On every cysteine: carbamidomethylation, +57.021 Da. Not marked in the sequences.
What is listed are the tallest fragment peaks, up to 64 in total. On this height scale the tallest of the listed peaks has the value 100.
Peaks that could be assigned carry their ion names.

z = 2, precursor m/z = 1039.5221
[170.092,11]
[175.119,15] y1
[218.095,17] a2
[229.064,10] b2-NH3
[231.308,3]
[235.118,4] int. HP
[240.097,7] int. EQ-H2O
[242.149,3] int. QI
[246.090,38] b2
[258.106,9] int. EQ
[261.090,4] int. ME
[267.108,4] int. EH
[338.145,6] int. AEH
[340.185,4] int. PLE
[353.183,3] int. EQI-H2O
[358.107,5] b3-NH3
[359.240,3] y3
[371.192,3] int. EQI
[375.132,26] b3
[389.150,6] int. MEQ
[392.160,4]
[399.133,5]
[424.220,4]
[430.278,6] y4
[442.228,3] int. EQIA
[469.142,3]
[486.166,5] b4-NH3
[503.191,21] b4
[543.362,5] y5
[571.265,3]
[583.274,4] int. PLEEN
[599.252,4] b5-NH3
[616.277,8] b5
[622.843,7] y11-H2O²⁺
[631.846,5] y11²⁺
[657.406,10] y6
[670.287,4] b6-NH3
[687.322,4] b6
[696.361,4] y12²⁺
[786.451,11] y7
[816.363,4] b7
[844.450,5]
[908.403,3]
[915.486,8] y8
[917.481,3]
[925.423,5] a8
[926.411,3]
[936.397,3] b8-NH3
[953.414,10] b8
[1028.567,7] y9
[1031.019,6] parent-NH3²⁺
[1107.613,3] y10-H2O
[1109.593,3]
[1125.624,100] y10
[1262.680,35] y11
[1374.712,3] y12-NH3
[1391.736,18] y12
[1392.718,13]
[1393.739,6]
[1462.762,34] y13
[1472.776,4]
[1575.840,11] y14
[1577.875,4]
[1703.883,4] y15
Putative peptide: NMEQIAEHPLEENLAALR, 99%
Modified residues: none
Monoisotopic mass: 2077.0262 Da
Cleavages seen: 15 of 17
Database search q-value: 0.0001
Protein match: NAD-dependent dihydropyrimidine dehydrogenase subunit PreA (preA, Q8X643)
Precursor neutral mass: 2077.030 Da

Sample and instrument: Origin (species): Escherichia coli. Enzymatic digestion was performed using trypsin. Setup: Q Exactive, HCD.